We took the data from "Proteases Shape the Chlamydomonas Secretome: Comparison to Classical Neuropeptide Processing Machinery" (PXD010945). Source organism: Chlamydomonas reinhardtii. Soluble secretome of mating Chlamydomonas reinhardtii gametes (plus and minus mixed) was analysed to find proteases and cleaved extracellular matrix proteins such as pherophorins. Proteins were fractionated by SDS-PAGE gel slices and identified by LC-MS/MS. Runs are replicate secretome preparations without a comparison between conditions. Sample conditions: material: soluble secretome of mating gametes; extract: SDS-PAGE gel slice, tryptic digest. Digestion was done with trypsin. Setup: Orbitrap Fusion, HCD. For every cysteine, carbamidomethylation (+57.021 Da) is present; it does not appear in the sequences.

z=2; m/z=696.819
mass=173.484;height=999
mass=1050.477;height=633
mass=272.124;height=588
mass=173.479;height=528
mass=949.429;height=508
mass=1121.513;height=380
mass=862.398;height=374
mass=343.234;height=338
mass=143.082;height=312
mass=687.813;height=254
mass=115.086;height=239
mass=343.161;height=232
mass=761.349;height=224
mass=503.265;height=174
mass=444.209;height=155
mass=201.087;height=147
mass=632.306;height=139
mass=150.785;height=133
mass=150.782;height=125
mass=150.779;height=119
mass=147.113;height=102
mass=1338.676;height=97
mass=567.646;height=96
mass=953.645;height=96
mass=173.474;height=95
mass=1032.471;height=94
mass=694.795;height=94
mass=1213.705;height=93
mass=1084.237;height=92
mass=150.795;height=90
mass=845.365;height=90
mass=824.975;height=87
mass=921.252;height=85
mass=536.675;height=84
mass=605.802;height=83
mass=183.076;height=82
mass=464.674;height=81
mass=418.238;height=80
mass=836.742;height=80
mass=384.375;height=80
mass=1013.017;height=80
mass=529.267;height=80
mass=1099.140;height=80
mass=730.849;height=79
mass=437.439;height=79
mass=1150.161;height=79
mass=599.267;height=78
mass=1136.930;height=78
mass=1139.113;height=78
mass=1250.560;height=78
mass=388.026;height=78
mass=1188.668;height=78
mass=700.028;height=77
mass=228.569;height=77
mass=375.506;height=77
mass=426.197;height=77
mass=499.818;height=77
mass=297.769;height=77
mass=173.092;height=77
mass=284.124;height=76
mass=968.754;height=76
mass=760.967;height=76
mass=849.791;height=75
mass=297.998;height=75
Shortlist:
* AAEATSTEECPVK | 99%
Chemical formula: C56H93N15O24S | Share of listed intensity explained: 52% | Bond coverage: 10 of 12 | From protein: S1 motif domain-containing protein (CHLRE_12g490000v5, A0A2K3D261) | Residues: 219-231 | Protein's organism: Chlamydomonas reinhardtii | Precursor neutral mass: 1391.623 Da | Stretches of unproven order: P11-V12
What each peak is: a2 at 115.09, b2 at 143.08, y1 at 147.11, internal-AT at 173.09, internal-AE-H2O at 183.08, internal-AE at 201.09, b3 at 272.12, b4 at 343.16, y3 at 343.23, b5-H2O at 426.20, b5 at 444.21, y4 at 503.27, y5 at 632.31, parent-H2O(2+) at 687.81, y6 at 761.35, y7-NH3 at 845.37, y7 at 862.40, y8 at 949.43, y9-H2O at 1032.47, y9 at 1050.48, y10 at 1121.51, y11 at 1250.56